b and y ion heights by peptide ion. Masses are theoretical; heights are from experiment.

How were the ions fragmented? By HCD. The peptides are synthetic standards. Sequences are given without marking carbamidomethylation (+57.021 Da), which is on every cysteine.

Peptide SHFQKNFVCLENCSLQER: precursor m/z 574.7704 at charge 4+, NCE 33
175.119,32 <y1+>|225.098,52 <b2+>|273.156,3 <y4++>|304.162,25 <y2+>|372.167,16 <b3+>|
396.687,7 <y6++>|432.220,100 <y3+>|445.219,8 <b7++>|494.754,15 <b8++>|500.225,16 <b4+>|
545.304,94 <y4+>|574.769,52 <b9++>|574.772,52 <y9++>|628.320,6 <b5+>|631.311,23 <b10++>|
632.336,87 <y5+>|695.832,24 <b11++>|742.363,5 <b6+>|752.854,10 <b12++>|792.367,19 <y6+>|
889.432,9 <b7+>|906.410,10 <y7+>|988.500,13 <b8+>

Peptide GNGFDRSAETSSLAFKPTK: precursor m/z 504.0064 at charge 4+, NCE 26
147.113,11 <y1+>|172.072,18 <b2+>|229.093,4 <b3+>|310.692,2 <y5++>|345.213,9 <y3+>|
346.211,10 <y6++>|360.541,5 <y10+++>|402.753,5 <y7++>|403.183,3 <b8++>|446.269,12 <y8++>|
473.308,5 <y4+>|489.785,24 <y9++>|508.279,9 <y14+++>|540.308,44 <y10++>|546.621,77 <y15+++>|
595.644,22 <y16+++>|604.830,40 <y11++>|614.651,100 <y17+++>|620.377,15 <y5+>|640.348,2 <y12++>|
683.864,2 <y13++>|691.414,26 <y6+>|804.498,6 <y7+>|891.530,6 <y8+>|978.562,6 <y9+>

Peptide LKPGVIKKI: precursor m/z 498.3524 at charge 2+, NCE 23
132.102,2 <y1+>|242.186,37 <b2+>|260.197,2 <y2+>|377.763,23 <y7++>|432.805,7 <b8++>|
441.810,7 <y8++>|495.329,2 <b5+>|736.508,4 <b7+>|754.519,100 <y7+>